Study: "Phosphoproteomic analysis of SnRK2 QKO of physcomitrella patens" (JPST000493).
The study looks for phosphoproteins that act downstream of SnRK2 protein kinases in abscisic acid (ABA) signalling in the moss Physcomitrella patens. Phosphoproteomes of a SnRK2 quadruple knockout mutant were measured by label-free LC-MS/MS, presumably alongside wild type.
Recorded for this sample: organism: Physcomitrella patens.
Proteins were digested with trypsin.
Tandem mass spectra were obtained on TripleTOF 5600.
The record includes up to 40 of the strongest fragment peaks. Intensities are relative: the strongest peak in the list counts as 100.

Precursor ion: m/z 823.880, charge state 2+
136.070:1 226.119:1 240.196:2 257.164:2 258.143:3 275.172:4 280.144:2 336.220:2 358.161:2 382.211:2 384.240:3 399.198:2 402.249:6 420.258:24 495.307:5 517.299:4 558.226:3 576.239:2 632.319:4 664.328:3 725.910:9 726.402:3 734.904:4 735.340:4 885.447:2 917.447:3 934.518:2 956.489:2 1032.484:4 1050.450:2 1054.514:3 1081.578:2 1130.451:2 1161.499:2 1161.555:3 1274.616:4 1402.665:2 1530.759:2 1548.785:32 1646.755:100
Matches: {"AART[+79.9663]IAAT[+79.9663]VDEIQK": "secure, 99%"}
Mods: phosphorylation on T4 and phosphorylation on T8 | Share of listed intensity explained: 54% | Cleavages seen: 5 of 13 | Precursor neutral mass: 1645.745 Da
Ions assigned:
258.14: y2-NH3
275.17: y2
495.31: b5-H3PO4
517.30: y4
632.32: y5
664.33: b6
735.34: b7
917.45: b9-H3PO4
956.49: y9-H3PO4
1032.48: b10-H3PO4
1130.45: b10
1274.62: b12-H3PO4
1402.67: b13-H3PO4
1646.76: parent